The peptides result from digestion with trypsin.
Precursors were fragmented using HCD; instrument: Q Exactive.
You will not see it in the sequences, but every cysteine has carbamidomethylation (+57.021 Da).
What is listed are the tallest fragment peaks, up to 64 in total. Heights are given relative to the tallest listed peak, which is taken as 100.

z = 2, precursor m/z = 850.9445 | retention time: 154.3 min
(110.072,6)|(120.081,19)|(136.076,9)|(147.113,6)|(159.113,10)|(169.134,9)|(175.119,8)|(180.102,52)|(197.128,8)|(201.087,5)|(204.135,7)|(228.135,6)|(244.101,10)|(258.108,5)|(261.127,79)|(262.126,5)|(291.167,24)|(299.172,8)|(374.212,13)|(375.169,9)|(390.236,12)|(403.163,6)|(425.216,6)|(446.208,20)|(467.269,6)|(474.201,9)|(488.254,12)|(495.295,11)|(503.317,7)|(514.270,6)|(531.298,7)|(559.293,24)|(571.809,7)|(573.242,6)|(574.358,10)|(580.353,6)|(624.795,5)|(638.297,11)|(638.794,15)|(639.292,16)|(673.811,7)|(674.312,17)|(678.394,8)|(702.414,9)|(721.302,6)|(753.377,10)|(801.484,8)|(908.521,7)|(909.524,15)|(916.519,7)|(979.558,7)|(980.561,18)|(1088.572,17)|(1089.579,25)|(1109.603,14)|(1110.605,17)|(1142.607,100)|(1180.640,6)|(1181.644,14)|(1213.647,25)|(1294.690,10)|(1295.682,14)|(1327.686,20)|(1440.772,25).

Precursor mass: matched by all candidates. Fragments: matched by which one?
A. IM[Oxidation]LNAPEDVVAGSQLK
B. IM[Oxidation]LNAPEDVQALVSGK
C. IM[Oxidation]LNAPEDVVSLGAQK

B fits best.

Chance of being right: 99%
Annotated peaks: 1142.607 [y11], 261.127 [b2], 1213.647 [y12], 1440.772 [y14], 559.293 [b5], 291.167 [y3], 1327.686 [y13], 446.208 [internal-M[Oxidation]LNA], 374.212 [b3], 390.236 [y4], 488.254 [b4], 495.295 [b5-CH4SO], 574.358 [y6], 375.169 [internal-M[Oxidation]LN], 702.414 [y7], 801.484 [y8], 197.128 [b2-CH4SO], 299.172 [internal-LNA], 571.809 [y11++], 531.298 [a5], 916.519 [y9], 503.317 [y5], 204.135 [y2], 228.135 [internal-LN], 147.113 [y1], 514.270 [y10-H2O++]